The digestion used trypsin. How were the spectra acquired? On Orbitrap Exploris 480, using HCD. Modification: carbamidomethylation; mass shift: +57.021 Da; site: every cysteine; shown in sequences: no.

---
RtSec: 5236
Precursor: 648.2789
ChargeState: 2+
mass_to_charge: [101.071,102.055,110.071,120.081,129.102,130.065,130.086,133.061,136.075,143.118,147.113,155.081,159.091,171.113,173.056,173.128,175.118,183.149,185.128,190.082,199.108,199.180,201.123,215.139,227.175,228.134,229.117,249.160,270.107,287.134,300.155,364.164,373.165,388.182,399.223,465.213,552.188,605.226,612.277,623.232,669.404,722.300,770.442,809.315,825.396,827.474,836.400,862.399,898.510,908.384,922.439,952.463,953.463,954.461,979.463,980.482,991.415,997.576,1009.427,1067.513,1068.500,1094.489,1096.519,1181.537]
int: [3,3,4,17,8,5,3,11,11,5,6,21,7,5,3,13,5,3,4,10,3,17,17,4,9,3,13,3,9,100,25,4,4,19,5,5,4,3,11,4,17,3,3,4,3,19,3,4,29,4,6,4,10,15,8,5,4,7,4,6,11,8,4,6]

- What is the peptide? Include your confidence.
  #1 VTGDYDAWTPGN - secure, 99%

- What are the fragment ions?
  287.134: y3; 388.182: y4; 201.123: b2; 173.128: a2; 136.075: imm Y; 133.061: y1; 190.082: y2; 270.107: y3-NH3; 159.091: imm W; 1009.427: b9; 908.384: b8; 991.415: b9-H2O; 722.300: b7; 173.056: y2-NH3

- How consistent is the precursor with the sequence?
  The theoretical value, m/z 648.2806, yields a relative error of -2.6 ppm.